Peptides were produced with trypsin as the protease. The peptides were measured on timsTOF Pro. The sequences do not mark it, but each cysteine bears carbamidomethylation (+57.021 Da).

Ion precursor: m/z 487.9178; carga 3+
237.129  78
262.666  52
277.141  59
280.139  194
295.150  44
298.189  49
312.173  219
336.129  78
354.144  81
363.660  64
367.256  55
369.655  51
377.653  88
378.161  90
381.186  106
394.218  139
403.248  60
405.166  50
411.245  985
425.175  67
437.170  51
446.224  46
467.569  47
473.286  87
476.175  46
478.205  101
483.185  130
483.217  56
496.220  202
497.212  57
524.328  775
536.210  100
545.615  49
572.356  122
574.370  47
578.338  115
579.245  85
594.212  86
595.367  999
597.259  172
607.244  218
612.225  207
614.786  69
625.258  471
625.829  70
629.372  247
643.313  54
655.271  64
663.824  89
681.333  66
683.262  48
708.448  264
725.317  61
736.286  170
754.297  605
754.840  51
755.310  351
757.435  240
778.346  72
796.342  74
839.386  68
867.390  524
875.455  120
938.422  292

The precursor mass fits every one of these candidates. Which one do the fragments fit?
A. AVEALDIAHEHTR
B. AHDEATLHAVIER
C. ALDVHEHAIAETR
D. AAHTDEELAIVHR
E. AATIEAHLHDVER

Answer: D

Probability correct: 99%
Assignments: 595.367 y5 | 411.245 y3 | 524.328 y4 | 754.297 b7 | 867.390 b8 | 625.258 b6 | 938.422 b9 | 708.448 y6 | 312.173 y2 | 607.244 b6-H2O | 496.220 b5 | 280.139 b3 | 597.259 a6 | 736.286 b7-H2O | 394.218 y3-NH3 | 483.185 int HTDE | 578.338 y5-NH3 | 381.186 b4 | 478.205 b5-H2O | 377.653 b7++ | 839.386 a8 | 425.175 int AHTD | 262.666 y4++ | 298.189 y5++ | 295.150 y2-NH3